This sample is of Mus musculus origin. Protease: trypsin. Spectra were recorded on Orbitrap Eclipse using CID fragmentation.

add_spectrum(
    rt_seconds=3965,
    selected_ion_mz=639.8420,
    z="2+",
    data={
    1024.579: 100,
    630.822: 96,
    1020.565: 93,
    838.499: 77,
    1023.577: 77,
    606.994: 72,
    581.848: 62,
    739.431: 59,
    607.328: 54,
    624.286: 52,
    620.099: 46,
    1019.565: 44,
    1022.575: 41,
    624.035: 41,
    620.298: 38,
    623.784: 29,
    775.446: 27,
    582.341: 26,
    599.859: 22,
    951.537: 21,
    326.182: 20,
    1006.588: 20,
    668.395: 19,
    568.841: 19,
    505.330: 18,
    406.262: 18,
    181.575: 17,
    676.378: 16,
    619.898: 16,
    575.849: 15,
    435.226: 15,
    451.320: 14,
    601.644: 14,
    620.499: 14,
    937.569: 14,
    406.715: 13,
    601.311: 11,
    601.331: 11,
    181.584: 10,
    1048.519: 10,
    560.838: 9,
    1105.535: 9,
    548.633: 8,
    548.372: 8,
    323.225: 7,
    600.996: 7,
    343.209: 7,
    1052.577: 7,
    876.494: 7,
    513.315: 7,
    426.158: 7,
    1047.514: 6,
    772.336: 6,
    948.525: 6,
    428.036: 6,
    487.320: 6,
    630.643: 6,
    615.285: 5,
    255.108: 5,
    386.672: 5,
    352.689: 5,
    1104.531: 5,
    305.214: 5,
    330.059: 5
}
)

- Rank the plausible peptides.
  (+304.21)-TVYAVVS(+79.97)R (very high, 99%)

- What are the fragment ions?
  b1 +(+304.21)-T 406.26 | b2 +V 505.33 | b3 +Y 668.40 | b4 +A 739.43 | b5 +V 838.50 | b6 +V 937.57 | y3-H3PO4 343.21 | y5-H3PO4 513.32 | y6-H3PO4 676.38 | y7-H3PO4 775.45 | b2-H2O 487.32 | b7-H3PO4 1006.59 | cleaved tag 305.21

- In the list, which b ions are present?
  b1, b2, b3, b4, b5 and b6.

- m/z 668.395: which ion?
  Assignment for m/z 668.395: b3, i.e. the first 3 residues (TVY), charge 1+.

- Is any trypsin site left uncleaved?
  The peptide contains none.

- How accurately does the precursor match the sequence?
  m/z calculated: 639.8425. Resulting error: -0.9 ppm.